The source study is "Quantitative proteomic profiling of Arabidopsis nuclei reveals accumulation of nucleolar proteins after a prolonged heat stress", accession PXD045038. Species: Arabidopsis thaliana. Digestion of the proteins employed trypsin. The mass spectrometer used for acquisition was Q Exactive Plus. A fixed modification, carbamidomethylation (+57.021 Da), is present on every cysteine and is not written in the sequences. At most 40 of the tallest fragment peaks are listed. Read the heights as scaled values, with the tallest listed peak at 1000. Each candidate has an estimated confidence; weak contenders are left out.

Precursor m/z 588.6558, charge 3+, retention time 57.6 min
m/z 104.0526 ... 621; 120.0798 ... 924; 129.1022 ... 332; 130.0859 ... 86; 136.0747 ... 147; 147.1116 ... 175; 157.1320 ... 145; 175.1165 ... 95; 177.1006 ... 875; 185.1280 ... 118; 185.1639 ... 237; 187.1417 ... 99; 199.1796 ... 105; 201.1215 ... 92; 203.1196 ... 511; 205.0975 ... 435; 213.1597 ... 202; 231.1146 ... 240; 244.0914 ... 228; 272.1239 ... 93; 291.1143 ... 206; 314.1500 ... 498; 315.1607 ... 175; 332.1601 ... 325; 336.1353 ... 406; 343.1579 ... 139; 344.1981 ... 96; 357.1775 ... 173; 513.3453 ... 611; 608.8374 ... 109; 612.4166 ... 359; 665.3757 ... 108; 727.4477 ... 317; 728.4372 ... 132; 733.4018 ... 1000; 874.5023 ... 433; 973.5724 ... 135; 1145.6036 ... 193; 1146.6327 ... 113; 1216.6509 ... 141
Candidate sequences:
1. GFMVLAGDVFDVPIRK 99%
Molecular formula: C82H130N20O21S
Calculated monoisotopic mass: 1762.9440 Da
Mass error: +0.9 ppm
Explained intensity: 74%
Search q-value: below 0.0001
Observed mass: 1762.946 Da
Stretches of unproven order: G1-F2, G7-D8, P13-R15
Assigned peaks:
m/z 104.0526 ... 621 <immonium M>; 120.0798 ... 924 <immonium F>; 129.1022 ... 332 <y1-H2O>; 130.0859 ... 86 <y1-NH3>; 136.0747 ... 147 <?>; 147.1116 ... 175 <y1>; 157.1320 ... 145 <internal LA-CO>; 175.1165 ... 95 <?>; 177.1006 ... 875 <a2>; 185.1280 ... 118 <internal LA>; 185.1639 ... 237 <internal VL-CO>; 187.1417 ... 99 <?>; 199.1796 ... 105 <?>; 201.1215 ... 92 <?>; 203.1196 ... 511 <internal MV-CO>; 205.0975 ... 435 <b2>; 213.1597 ... 202 <internal VL>; 231.1146 ... 240 <internal MV>; 244.0914 ... 228 <internal AGD>; 272.1239 ... 93 <internal GDV>; 291.1143 ... 206 <?>; 314.1500 ... 498 <?>; 315.1607 ... 175 <?>; 332.1601 ... 325 <?>; 336.1353 ... 406 <b3>; 343.1579 ... 139 <internal AGDV>; 344.1981 ... 96 <internal MVL>; 357.1775 ... 173 <internal LAGD>; 513.3453 ... 611 <y4>; 608.8374 ... 109 <y11++>; 612.4166 ... 359 <y5>; 665.3757 ... 108 <y12++>; 727.4477 ... 317 <y6>; 728.4372 ... 132 <?>; 733.4018 ... 1000 <?>; 874.5023 ... 433 <y7>; 973.5724 ... 135 <y8>; 1145.6036 ... 193 <y10>; 1146.6327 ... 113 <?>; 1216.6509 ... 141 <y11>